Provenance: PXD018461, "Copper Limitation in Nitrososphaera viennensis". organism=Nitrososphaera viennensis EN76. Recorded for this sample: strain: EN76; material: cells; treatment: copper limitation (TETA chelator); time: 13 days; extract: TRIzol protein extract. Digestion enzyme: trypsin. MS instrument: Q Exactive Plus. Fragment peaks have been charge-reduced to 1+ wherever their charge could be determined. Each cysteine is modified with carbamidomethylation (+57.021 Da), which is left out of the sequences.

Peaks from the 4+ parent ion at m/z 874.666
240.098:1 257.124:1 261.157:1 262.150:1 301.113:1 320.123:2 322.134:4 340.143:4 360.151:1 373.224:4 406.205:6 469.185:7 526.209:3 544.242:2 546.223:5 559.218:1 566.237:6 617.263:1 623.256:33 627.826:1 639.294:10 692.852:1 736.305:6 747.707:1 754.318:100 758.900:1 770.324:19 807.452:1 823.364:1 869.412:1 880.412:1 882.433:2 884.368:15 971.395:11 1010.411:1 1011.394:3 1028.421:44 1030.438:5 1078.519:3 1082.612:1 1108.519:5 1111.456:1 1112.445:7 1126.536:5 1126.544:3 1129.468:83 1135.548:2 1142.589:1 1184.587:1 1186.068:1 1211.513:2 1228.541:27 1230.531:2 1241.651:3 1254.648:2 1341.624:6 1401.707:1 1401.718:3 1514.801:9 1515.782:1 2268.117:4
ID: HAMEGIDPKFPEKVQQGDFLVTGSNFGCGSSR (very strong, 99%)
Modifications: only the fixed ones
Calculated mass: 3494.6347 Da
Explained intensity: 88%
Bond coverage: 18 of 31
Taxon: Nitrososphaera viennensis
Residues the ladder does not order: H1-M3, K9-F10, P11-F19, G29-S30, S31-R32
Fragment ions: y2 = 262.150, y4 = 406.205, y5 = 566.237, y6 = 623.256, y7 = 770.324, y8 = 884.368, y9 = 971.395, y10 = 1028.421, y11 = 1129.468, y12 = 1228.541, y13 = 1341.624, y24(3+) = 882.433, b3 = 340.143, b4 = 469.185, b5 = 526.209, b6 = 639.294, b7 = 754.318, b10 = 1126.536, b20 = 2268.117, y10-18 = 1010.411, y10-17 = 1011.394, y11-18 = 1111.456, y11-17 = 1112.445, y12-17 = 1211.513, b3-18 = 322.134, b7-18 = 736.305, b10-18 = 1108.519, int QQ = 257.124, int QGD = 301.113, int GDF = 320.123, int TGSN = 360.151, int PKF = 373.224